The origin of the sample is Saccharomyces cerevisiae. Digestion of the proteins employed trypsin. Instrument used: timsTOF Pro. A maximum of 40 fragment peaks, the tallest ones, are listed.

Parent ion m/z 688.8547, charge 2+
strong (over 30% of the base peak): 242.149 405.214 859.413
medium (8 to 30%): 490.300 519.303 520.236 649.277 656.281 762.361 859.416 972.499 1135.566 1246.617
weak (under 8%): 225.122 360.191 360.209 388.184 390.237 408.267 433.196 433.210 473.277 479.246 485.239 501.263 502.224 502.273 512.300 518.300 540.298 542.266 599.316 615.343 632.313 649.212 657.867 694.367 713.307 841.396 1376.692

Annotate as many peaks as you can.
520.236 [y5] | 649.277 [y6 +E] | 762.361 [y7 +I] | 859.416 [y8 +P] | 972.499 [y9 +L] | 1135.566 [y10 +Y] | 632.313 [y11++ +Q] | 242.149 [b2 +LQ] | 405.214 [b3 +Y] | 518.300 [b4 +L] | 615.343 [b5 +P] | 502.224 [y5-H2O] | 841.396 [y8-H2O] | 225.122 [b2-NH3] | 388.184 [b3-NH3] | 490.300 [a4]

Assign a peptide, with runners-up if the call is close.
LQYLPIESNDGK
Conf.: high, 99%
Not ruled out: n/a

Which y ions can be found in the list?
y5, y6, y7, y8, y9, y10 and y11.

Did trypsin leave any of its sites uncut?
None present.

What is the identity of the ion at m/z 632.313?
The peak at m/z 632.313 is assigned to y11++, which represents the last 11 residues (QYLPIESNDGK), charge 2+.